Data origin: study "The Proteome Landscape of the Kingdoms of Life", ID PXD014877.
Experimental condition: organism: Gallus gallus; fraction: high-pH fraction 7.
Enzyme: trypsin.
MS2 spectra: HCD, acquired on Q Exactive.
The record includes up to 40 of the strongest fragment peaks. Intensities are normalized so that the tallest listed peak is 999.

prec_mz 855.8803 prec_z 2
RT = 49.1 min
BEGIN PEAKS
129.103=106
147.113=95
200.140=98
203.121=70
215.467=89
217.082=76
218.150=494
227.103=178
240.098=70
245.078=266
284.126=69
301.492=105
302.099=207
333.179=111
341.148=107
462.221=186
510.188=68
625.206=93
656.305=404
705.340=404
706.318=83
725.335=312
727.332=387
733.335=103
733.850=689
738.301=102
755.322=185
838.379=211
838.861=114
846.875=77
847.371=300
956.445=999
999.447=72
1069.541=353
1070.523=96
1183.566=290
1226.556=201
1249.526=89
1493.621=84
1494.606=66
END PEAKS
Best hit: DEGPENLTQAH(cam)EDAK
Reliability: 0.90
Mods: carbamidomethylation on H11
Formula: C69H107N21O30
Cleavages seen: 11 of 14
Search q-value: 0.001
Measured neutral mass: 1709.746 Da
Peak labels:
  147.113 y1
  218.150 y2
  333.179 y3
  462.221 y4
  656.305 y5
  727.332 y6
  956.445 y8
  1069.541 y9
  1183.566 y10
  705.340 y12(2+)
  733.850 y13(2+)
  245.078 b2
  302.099 b3
  755.322 b7
  1493.621 b13
  129.103 y1-18
  200.140 y2-18
  838.379 y7-17
  725.335 y13-17(2+)
  510.188 b5-18
  625.206 b6-17
  738.301 b7-17
  217.082 a2
  846.875 precursor-18(2+)
  847.371 precursor-17(2+)
  227.103 internal PE
  284.126 internal EGP
  341.148 internal PEN